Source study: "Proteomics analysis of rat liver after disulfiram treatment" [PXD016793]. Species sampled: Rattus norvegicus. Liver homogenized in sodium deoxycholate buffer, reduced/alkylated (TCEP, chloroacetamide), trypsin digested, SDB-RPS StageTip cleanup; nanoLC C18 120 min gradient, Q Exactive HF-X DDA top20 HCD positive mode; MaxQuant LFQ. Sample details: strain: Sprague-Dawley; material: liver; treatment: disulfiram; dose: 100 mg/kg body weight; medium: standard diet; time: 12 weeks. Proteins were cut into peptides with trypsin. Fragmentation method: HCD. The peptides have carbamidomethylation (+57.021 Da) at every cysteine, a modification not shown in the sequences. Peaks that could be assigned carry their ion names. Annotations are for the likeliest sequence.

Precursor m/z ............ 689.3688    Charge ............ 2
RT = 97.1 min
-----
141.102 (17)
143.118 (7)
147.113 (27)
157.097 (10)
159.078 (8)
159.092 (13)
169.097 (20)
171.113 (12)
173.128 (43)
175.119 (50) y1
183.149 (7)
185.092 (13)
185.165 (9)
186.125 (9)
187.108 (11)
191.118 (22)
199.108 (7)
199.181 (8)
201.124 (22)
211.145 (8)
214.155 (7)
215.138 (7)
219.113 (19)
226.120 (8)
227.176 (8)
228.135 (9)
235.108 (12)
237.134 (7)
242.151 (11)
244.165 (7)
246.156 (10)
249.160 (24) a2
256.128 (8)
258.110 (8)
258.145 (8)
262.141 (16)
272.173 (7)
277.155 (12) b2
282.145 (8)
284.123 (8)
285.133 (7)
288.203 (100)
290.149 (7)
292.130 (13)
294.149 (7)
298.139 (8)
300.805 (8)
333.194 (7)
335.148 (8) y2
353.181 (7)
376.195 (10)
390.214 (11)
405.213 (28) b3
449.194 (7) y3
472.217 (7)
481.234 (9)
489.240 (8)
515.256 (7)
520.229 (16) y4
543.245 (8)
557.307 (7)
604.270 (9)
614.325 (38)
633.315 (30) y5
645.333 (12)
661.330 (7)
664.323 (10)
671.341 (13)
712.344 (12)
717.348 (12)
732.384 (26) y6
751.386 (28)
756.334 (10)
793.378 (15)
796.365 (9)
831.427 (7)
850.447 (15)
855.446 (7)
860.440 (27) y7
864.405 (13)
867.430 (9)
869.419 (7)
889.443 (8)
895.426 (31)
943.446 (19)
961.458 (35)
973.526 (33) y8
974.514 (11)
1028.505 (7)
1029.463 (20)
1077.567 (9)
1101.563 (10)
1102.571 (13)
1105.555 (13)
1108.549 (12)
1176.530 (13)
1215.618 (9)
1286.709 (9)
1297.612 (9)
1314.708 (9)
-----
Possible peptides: {"IYQLQVLANCR": "99%"}
PTMs: only the fixed ones
Precursor error: -0.3 ppm
Explained intensity: 19%
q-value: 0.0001
Species: Rattus norvegicus
Neutral mass: 1376.723 Da
Order not fixed by the main ion series: I1-Y2